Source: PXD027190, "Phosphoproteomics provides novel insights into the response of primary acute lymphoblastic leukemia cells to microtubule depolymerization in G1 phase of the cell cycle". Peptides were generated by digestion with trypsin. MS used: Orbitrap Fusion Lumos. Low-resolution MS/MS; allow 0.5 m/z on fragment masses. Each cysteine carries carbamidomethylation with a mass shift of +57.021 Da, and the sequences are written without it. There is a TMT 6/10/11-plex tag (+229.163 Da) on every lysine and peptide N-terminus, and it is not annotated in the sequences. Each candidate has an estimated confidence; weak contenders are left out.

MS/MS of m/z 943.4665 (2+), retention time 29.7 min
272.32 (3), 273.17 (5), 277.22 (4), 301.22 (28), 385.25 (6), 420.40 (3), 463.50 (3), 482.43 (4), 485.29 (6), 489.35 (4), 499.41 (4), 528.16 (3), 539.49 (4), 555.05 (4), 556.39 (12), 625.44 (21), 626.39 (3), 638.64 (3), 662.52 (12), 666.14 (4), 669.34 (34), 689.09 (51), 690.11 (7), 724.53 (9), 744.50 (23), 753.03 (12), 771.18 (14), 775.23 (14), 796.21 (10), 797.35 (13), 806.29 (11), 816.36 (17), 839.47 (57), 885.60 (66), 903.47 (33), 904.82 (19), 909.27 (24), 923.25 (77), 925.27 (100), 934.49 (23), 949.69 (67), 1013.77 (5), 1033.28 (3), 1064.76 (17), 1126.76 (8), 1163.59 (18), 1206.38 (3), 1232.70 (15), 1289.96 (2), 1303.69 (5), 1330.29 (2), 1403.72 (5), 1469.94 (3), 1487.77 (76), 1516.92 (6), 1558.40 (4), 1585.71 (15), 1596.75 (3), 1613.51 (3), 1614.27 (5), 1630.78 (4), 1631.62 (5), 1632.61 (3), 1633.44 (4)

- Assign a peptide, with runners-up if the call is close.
  * APSAS(+79.97)VDSSLYNLPR 0.99

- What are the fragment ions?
  * 272.32 = y2
* 385.25 = y3
* 499.41 = y4
* 662.52 = y5
* 949.69 = y8
* 1163.59 = y10
* 1585.71 = y14
* 301.22 = b1
* 485.29 = b3
* 556.39 = b4
* 482.43 = y4-NH3
* 1232.70 = y11-H3PO4
* 1303.69 = y12-H3PO4
* 1487.77 = y14-H3PO4
* 744.50 = y14-H3PO4++
* 625.44 = b5-H3PO4
* 724.53 = b6-H3PO4
* 839.47 = b7-H3PO4
* 1126.76 = b10-H3PO4
* 1403.72 = b12-H3PO4
* 1516.92 = b13-H3PO4
* 1596.75 = b13-H2O
* 273.17 = a1
* 934.49 = precursor-H2O++
* 626.39 = b5-H3PO4 M+1

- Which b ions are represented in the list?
  b1, b3 and b4.

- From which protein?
  GRB2-associated-binding protein 1 (GAB1, Q13480), residues 249 to 263.

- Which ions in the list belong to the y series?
  y2, y3, y4, y5, y8, y10 and y14.